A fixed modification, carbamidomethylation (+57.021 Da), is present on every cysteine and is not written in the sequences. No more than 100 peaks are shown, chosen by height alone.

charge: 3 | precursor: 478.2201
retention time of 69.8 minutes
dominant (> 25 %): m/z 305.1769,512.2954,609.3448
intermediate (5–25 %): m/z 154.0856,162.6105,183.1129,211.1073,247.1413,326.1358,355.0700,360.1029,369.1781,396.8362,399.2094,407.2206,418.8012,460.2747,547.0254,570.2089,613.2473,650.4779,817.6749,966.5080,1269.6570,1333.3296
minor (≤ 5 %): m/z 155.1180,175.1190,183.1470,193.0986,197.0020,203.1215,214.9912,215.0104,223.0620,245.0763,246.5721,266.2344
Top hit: AS[+79.9663]LDEDIPLSHR 0.99
PTMs: phosphorylation on S2
Elemental formula: C57H94N17O24P
Calculated mass: 1431.6395 Da
Mass error: -0.7 ppm
Backbone bonds with an ion: 5 of 11
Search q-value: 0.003
Cleavage: one end was not made by the enzyme
Stretches of unproven order: A1-D4, E5-I7, S10-H11
Fragment matches:
175.1190	y_1
245.0763	int. DE
305.1769	y_5(2+)
360.1029	int. DED
369.1781	b_4-H3PO4
399.2094	y_3
512.2954	y_4
609.3448	y_5
613.2473	b_6-H3PO4
966.5080	y_8

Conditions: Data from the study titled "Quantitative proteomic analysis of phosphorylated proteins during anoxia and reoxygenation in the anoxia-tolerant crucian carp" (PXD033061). The analysed material came from Carassius carassius. Conditions of this sample: material: brain; extract: phosphopeptides (TiO2 enrichment). The digestion used trypsin. MS/MS acquired on Q Exactive.